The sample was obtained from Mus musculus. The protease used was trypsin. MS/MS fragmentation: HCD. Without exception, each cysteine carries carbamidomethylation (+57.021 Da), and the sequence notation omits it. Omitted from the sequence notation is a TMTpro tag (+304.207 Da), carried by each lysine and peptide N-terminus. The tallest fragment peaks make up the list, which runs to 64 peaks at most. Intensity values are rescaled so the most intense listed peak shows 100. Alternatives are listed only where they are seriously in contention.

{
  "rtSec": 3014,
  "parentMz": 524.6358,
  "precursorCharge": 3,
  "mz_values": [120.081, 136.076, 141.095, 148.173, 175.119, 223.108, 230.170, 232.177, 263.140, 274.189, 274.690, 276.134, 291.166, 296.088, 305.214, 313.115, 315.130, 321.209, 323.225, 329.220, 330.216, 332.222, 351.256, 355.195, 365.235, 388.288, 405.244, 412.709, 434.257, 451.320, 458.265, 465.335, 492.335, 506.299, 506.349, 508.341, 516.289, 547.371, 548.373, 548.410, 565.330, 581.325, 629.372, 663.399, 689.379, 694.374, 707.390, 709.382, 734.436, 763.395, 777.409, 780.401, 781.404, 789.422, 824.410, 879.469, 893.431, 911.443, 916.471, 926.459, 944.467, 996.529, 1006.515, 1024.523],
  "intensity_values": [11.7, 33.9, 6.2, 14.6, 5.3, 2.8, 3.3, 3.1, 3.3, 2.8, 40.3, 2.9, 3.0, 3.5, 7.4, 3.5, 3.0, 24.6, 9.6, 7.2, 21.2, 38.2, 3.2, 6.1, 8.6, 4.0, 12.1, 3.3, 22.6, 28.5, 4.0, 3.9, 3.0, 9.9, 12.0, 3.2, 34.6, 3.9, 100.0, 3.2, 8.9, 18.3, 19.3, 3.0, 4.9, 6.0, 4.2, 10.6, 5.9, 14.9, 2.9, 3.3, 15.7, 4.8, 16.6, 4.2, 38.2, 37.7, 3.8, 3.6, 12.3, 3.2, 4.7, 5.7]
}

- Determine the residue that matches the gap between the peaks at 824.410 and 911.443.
  The spacing of 87.033 matches serine (S), whose residue mass is 87.032.

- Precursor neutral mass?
  A neutral mass of 1570.886 Da follows from (m/z − 1.00728) × 3.

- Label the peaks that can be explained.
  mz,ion
451.320,y1 +K
548.373,y2 +P
274.690,y2 2+
434.257,b1 +E
581.325,b2 +F
709.382,b3 +Q
824.410,b4 +D
911.443,b5 +S
1024.523,b6 +I
893.431,b5-H2O
1006.515,b6-H2O
996.529,a6
276.134,int FQ
120.081,imm F
305.214,whole tag

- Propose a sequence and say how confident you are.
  {"EFQDSIPK": "99%"}

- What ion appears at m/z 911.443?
  m/z 911.443 is identified as b5, representing the first 5 residues (EFQDS), charge 1+.